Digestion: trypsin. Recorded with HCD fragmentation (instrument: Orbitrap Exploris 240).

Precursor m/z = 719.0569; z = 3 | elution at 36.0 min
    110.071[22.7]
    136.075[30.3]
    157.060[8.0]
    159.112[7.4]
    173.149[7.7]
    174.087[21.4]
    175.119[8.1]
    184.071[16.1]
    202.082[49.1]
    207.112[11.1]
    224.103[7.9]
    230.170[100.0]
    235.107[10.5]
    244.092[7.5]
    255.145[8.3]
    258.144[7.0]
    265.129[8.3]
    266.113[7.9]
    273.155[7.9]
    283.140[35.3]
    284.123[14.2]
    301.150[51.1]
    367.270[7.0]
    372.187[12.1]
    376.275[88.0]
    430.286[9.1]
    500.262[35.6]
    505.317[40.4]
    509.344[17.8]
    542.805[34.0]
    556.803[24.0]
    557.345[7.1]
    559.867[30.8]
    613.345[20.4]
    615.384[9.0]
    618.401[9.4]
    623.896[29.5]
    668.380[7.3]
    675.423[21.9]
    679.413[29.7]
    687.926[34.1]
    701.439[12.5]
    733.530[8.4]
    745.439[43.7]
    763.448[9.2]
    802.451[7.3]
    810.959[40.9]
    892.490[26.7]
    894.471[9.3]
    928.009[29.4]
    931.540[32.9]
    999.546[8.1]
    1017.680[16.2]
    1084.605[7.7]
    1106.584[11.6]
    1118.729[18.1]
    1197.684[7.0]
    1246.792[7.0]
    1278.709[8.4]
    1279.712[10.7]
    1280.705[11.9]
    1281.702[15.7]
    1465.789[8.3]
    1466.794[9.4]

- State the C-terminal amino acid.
  K, lysine.

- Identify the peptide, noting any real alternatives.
  NSVAYMDQQTGNLK(+229.16)K(+229.16) (almost certain)

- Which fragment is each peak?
  230.170 -> intact tag; 376.275 -> y1; 301.150 -> b3; 202.082 -> b2; 745.439 -> y9^2; 810.959 -> y10^2; 283.140 -> b3-H2O; 687.926 -> y8^2; 559.867 -> y6^2; 136.075 -> immonium Y; 679.413 -> y8-NH3^2; 623.896 -> y7^2; 928.009 -> y12^2; 892.490 -> y11^2; 174.087 -> a2; 1118.729 -> y6; 509.344 -> y5^2; 1017.680 -> y5; 184.071 -> b2-H2O; 284.123 -> b3-NH3; 372.187 -> b4; 207.112 -> int(AY-CO); 235.107 -> int(AY); 615.384 -> y7-NH3^2; 733.530 -> y2; 273.155 -> a3; 244.092 -> int(DQ); 802.451 -> y10-NH3^2; 258.144 -> int(SVA); 367.270 -> y2^2; 1246.792 -> y7

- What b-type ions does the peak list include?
  b2, b3 and b4.

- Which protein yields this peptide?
  Collagen alpha-1(I) chain (Col1a1, P11087), residues 1361 to 1375.